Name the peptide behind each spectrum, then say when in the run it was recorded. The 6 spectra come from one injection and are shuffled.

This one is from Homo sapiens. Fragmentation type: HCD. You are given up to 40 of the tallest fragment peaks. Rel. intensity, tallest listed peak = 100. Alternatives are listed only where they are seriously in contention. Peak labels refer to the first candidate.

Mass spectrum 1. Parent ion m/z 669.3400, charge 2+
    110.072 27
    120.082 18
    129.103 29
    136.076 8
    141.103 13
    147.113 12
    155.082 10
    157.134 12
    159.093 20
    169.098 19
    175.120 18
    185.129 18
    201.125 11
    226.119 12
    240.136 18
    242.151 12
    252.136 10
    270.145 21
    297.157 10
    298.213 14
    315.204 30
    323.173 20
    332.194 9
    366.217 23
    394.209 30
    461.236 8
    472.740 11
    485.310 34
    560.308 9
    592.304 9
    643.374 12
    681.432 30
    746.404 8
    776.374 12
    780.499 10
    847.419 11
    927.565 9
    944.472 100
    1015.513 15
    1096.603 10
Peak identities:
* 129.103 = y1-18
* 147.113 = y1
* 155.082 = b2
* 226.119 = GPA internal
* 240.136 = PAA internal
* 252.136 = b3
* 297.157 = GPAA internal
* 323.173 = b4
* 332.194 = y3
* 366.217 = a5
* 394.209 = b5
* 461.236 = y4
* 472.740 = y9^2+
* 560.308 = y5
* 592.304 = y12^2+
* 847.419 = y8
* 944.472 = y9
* 1015.513 = y10
Call: PGPAAPASEVEGQK 99%
Recorded at 60.6 min

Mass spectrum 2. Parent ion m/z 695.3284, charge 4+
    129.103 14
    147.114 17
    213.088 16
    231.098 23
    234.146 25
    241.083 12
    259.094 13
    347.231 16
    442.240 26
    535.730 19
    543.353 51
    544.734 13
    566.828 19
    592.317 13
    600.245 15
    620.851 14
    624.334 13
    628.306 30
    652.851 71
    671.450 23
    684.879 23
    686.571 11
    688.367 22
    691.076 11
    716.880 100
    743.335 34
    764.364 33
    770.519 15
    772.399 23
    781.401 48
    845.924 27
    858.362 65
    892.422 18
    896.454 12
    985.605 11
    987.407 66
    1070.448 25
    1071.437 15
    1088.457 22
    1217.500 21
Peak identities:
* 129.103 = y1-18
* 147.114 = y1
* 213.088 = ET-18 internal
* 231.098 = ET internal
* 234.146 = y2
* 241.083 = EE-18 internal
* 259.094 = EE internal
* 347.231 = y3
* 442.240 = b4
* 535.730 = b10-18^2+
* 543.353 = y5
* 544.734 = b10^2+
* 566.828 = y10^2+
* 600.245 = b11-18^2+
* 620.851 = y12-64^2+
* 624.334 = y11^2+
* 628.306 = b6
* 652.851 = y12^2+
* 671.450 = y6
* 684.879 = y14-64^2+
* 688.367 = y13^2+
* 691.076 = precursor-17^4+
* 716.880 = y14^2+
* 743.335 = b7
* 770.519 = y7
* 772.399 = y15-18^2+
* 781.401 = y15^2+
* 845.924 = y16^2+
* 858.362 = b8
* 896.454 = y17^2+
* 985.605 = y9
* 987.407 = b9
* 1070.448 = b10-18
* 1071.437 = b10-17
* 1088.457 = b10
* 1217.500 = b11
Call: RIGDGEDDETEEGAGDM(+15.99)SQVKPVLSK 99%
Recorded at 31.2 min

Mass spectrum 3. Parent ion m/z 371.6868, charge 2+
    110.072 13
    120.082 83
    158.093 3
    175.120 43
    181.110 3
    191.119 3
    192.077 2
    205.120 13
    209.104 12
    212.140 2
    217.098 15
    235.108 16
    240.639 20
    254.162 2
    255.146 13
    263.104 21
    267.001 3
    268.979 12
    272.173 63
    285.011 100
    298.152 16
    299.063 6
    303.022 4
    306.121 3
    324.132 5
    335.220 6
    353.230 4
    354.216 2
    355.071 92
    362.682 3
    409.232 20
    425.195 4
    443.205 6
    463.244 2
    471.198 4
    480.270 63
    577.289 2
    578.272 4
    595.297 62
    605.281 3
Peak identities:
* 110.072 = Imm-H
* 120.082 = Imm-F
* 158.093 = y1-17
* 175.120 = y1
* 181.110 = AH-28 internal
* 209.104 = AH internal
* 235.108 = a2
* 240.639 = y4^2+
* 254.162 = y2-18
* 255.146 = y2-17
* 263.104 = b2
* 272.173 = y2
* 298.152 = y5^2+
* 324.132 = DAH internal
* 362.682 = precursor-18^2+
* 409.232 = y3
* 443.205 = a4
* 463.244 = y4-17
* 471.198 = b4
* 480.270 = y4
* 577.289 = y5-18
* 578.272 = y5-17
* 595.297 = y5
Call: FDAHPR 99%
Recorded at 20.6 min

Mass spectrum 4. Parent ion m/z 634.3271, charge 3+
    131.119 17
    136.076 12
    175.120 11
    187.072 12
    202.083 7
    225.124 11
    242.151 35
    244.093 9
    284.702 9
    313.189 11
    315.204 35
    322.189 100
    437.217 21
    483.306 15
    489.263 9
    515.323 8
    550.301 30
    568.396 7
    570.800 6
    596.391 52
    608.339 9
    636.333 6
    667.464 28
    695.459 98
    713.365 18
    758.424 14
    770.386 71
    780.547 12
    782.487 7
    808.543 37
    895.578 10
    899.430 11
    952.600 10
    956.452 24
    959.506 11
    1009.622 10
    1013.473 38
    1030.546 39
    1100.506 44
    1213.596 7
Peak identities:
* 136.076 = Imm-Y
* 175.120 = y1
* 187.072 = GE internal
* 202.083 = SGG internal
* 244.093 = GGE internal
* 322.189 = y2
* 437.217 = y3
* 550.301 = y4
* 713.365 = y5
* 770.386 = y6
* 899.430 = y7
* 956.452 = y8
* 1013.473 = y9
* 1100.506 = y10
* 1213.596 = y11
Call: LKSM(+15.99)LVISGGEGYIDFR 90%
Recorded at 55.4 min

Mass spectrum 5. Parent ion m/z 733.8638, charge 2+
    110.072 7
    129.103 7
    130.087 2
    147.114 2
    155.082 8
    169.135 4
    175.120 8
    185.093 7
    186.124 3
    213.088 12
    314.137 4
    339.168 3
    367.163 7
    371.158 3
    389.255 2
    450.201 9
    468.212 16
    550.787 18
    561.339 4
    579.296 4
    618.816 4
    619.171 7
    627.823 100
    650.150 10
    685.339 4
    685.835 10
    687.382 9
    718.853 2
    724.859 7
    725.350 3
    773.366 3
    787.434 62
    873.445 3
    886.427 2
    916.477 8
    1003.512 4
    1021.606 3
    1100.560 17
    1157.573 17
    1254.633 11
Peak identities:
* 155.082 = PG internal
* 175.120 = y1
* 185.093 = a2
* 213.088 = b2
* 314.137 = PSE internal
* 339.168 = a4
* 367.163 = b4
* 371.158 = GPSE internal
* 389.255 = y3
* 468.212 = PGPSE internal
* 550.787 = y10^2+
* 561.339 = y5
* 579.296 = y11^2+
* 618.816 = y12-18^2+
* 627.823 = y12^2+
* 685.339 = y13^2+
* 724.859 = precursor-18^2+
* 725.350 = precursor-17^2+
* 787.434 = y7
* 916.477 = y8
* 1003.512 = y9
* 1100.560 = y10
* 1254.633 = y12
Call: PDPGPSEPETATLR 99%
Recorded at 40.4 min

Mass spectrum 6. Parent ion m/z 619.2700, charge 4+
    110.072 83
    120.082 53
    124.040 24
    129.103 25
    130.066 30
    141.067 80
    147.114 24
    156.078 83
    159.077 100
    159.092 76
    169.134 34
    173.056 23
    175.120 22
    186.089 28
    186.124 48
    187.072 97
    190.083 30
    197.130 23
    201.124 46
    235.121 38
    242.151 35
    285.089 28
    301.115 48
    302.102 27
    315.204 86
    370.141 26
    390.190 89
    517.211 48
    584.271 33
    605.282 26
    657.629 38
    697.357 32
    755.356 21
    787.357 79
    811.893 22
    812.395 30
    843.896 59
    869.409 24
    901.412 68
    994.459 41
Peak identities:
* 110.072 = Imm-H
* 156.078 = y1
* 159.077 = a2
* 159.092 = Imm-W
* 173.056 = DG internal
* 186.089 = GQ internal
* 187.072 = b2
* 201.124 = LS internal
* 235.121 = HP internal
* 301.115 = DGQ internal
* 302.102 = b3
* 390.190 = y3
* 584.271 = y5
* 605.282 = y10^2+
* 697.357 = y6
* 755.356 = y13-64^2+
* 787.357 = y13^2+
* 843.896 = y14^2+
* 869.409 = y15-64^2+
* 901.412 = y15^2+
* 994.459 = y16^2+
Call: GEDGQWDLSNYHLM(+15.99)DLGHPHH 90%
Recorded at 45.5 min